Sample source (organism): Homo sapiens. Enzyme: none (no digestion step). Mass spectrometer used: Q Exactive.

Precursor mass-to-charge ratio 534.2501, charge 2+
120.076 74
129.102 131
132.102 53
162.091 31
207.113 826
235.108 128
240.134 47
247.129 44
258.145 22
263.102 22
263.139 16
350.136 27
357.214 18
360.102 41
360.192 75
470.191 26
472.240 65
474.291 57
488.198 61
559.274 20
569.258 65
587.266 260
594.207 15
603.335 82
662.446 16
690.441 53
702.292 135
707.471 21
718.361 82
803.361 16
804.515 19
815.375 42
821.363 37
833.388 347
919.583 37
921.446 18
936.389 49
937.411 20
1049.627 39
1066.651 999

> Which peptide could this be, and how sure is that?
SFDDEKVDL
Match probability: 99%

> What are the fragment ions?
132.10 y(1), 247.13 y(2), 474.29 y(4), 603.34 y(5), 718.36 y(6), 833.39 y(7), 235.11 b(2), 350.14 b(3), 594.21 b(5), 821.36 b(7), 936.39 b(8), 815.38 y(7)-H2O, 803.36 b(7)-H2O, 207.11 a(2), 240.13 int(EK-H2O), 258.15 int(EK), 263.10 int(FD), 357.21 int(EKV), 360.10 int(DDE), 472.24 int(DEKV), 488.20 int(DDEK)

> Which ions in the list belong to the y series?
y1, y2, y4, y5, y6 and y7.